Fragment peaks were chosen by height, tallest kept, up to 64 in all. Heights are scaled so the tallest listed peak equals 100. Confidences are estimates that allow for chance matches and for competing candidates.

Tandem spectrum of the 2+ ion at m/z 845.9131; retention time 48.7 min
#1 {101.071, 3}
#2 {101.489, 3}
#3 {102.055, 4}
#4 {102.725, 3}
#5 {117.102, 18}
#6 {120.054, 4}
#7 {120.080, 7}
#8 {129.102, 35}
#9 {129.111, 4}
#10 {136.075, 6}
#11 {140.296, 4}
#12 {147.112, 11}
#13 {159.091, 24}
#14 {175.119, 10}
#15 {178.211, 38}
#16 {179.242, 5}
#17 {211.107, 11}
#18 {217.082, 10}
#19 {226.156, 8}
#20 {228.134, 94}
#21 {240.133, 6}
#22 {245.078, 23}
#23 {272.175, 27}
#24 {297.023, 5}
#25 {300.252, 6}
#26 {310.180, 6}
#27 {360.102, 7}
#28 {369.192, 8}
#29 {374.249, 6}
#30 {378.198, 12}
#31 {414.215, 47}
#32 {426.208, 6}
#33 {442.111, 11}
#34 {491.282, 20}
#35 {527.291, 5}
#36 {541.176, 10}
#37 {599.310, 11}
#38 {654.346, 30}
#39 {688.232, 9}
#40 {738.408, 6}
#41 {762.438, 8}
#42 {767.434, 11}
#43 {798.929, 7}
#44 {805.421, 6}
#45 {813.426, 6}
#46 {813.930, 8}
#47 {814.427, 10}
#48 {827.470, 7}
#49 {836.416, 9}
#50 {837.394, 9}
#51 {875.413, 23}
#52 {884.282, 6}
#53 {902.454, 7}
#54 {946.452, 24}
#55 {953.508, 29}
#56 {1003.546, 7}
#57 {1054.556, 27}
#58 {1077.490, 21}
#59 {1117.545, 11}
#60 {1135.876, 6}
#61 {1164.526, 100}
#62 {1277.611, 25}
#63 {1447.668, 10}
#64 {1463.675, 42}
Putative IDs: {"VQWISMAFESTTYK": "high, 99%"}
PTMs: none | Formula: C78H115N17O23S | Calculated mass: 1689.8072 Da | Precursor error: +2.6 ppm | Cleavages seen: 9 of 13 | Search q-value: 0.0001 | Neutral mass: 1689.812 Da | Order not shown by the fragments: V1-Q2, F8-E9, S10-T12
Marked peaks: {"immonium Q": 101.071, "immonium E": 102.055, "immonium F": 120.080, "y(1)-H2O": 129.102, "immonium Y": 136.075, "y(1)": 147.112, "immonium W": 159.091, "b(2)-NH3": 211.107, "int(ES)": 217.082, "b(2)": 228.134, "y(2)": 310.180, "b(3)": 414.215, "b(4)": 527.291, "y(5)": 599.310, "precursor-NH3²⁺": 837.394, "y(7)": 875.413, "y(8)": 946.452, "y(9)": 1077.490, "y(10)": 1164.526, "y(11)": 1277.611, "y(12)": 1463.675}
Likely interfering peptide: DEDDYTWLYIGSSK [z=2] - b(2) 245.078, b(3) 360.102, y(4) 378.198, y(5) 491.282, y(6) 654.346, y(7) 767.434, y(8) 953.508, y(9) 1054.556, y(12) 1447.668

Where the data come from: Sample conditions: run type: standard; material: synthetic tryptic peptide pool. The instrument was Orbitrap Fusion ETD, and the fragmentation method was HCD. The sample consists of synthetic peptides.